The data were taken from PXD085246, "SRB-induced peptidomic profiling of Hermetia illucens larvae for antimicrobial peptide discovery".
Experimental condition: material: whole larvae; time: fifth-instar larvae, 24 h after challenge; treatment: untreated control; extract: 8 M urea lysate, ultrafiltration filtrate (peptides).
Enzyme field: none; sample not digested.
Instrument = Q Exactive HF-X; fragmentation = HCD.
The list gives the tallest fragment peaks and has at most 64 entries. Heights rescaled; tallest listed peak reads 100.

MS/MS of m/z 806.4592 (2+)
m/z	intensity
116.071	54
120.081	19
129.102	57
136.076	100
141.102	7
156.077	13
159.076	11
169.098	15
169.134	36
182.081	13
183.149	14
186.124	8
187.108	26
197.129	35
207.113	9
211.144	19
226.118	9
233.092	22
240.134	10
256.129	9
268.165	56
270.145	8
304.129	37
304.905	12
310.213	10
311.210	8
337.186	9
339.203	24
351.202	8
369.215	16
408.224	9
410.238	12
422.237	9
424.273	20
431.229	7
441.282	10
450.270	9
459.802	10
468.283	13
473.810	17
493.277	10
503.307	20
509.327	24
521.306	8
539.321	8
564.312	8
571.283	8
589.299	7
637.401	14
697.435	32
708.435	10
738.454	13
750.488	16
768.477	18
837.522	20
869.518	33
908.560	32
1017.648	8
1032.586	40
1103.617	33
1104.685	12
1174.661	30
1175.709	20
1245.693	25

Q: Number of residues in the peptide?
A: The peptide has 17 residues.

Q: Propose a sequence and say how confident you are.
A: {"SAPLVAKAVAPVAYSAP": "high, 99%"}

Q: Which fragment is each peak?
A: 116.07 [y1], 136.08 [immonium Y], 159.08 [b2], 169.10 [y2-18], 187.11 [y2], 256.13 [b3], 268.17 [int VAP], 310.21 [int PLV], 339.20 [int AVAP], 351.20 [b4-18], 369.22 [b4], 431.23 [int PVAY], 450.27 [b5-18], 468.28 [b5], 503.31 [b11^2+], 521.31 [b6-18], 539.32 [b6], 564.31 [y12-17^2+], 589.30 [y6-18], 738.45 [b8], 837.52 [b9], 908.56 [b10], 1104.69 [b12], 1175.71 [b13]

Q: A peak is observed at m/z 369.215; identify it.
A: For m/z 369.215, the assignment is b4: the first 4 residues (SAPL), charge 1+.